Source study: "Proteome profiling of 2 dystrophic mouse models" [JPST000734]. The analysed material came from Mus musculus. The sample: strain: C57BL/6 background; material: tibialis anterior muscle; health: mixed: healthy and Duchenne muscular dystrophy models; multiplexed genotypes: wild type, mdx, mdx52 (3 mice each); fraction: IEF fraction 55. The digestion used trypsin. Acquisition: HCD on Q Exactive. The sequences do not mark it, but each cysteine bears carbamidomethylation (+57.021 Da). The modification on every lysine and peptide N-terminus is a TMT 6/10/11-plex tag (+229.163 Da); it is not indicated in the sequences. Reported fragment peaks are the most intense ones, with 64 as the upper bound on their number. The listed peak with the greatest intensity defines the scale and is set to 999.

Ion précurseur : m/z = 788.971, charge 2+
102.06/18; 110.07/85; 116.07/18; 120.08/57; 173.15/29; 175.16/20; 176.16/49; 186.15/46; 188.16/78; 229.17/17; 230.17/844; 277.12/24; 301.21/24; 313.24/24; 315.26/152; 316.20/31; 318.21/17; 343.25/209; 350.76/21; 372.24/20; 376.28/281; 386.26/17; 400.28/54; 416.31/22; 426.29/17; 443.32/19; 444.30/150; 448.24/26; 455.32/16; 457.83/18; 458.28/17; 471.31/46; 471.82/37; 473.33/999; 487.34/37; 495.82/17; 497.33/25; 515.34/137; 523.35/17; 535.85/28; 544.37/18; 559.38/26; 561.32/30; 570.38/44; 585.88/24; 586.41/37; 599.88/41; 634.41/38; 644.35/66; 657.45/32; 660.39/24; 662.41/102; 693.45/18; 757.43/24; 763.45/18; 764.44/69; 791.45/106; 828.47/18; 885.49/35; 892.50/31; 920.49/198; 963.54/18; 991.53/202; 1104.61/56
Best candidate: LTAFEEAIPK
How sure: 0.99
PTMs: only the fixed ones
Theoretical neutral mass: 1575.9278 Da
Bond coverage: 9 of 9
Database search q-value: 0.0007
Neutral mass: 1575.927 Da
Order not shown by the fragments: none
Ion assignments: 376.28: y1 | 473.33: y2 | 586.41: y3 | 657.45: y4 | 343.25: b1 | 444.30: b2 | 515.34: b3 | 662.41: b4 | 791.45: b5 | 920.49: b6 | 991.53: b7 | 1104.61: b8 | 455.32: y2-H2O | 426.29: b2-H2O | 497.33: b3-H2O | 315.26: a1 | 416.31: a2 | 487.34: a3 | 634.41: a4 | 763.45: a5 | 892.50: a6 | 963.54: a7 | 277.12: int. FE | 102.06: E immonium | 120.08: F immonium | 230.17: cleaved tag